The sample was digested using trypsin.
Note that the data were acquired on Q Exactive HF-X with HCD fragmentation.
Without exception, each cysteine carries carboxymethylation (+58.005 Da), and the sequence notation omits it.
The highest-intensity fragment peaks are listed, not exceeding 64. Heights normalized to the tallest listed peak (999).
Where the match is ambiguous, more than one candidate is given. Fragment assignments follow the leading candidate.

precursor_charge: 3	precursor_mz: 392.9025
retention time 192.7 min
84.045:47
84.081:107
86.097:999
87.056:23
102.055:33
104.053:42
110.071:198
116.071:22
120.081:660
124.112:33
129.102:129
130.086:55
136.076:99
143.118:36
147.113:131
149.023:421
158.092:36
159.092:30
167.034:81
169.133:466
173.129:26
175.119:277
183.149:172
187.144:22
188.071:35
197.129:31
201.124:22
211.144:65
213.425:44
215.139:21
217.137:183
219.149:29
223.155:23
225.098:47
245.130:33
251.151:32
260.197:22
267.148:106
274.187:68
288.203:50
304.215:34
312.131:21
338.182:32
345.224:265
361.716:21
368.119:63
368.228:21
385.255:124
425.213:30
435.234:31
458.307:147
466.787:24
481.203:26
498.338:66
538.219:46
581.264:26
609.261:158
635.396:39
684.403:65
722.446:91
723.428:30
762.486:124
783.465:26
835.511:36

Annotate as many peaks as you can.
y1: 175.119
y2: 288.203
y3: 385.255
y4: 498.338
y5: 635.396
y6++: 361.716
y7: 835.511
y8++: 466.787
b2: 245.130
y1-NH3: 158.092
y3-NH3: 368.228
a2: 217.137
int(LSH): 338.182
int(PLSH): 435.234
imm(L/I): 86.097
imm(M): 104.053
imm(H): 110.071

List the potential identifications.
LMPLSHLPLR
Reliability: 0.99
Alternatives: nothing close
Probably mixed in: DDHIGALLAVR [z=3] - y2 274.187, y3 345.224, b3 368.119, y4 458.307, b4 481.203, b6 609.261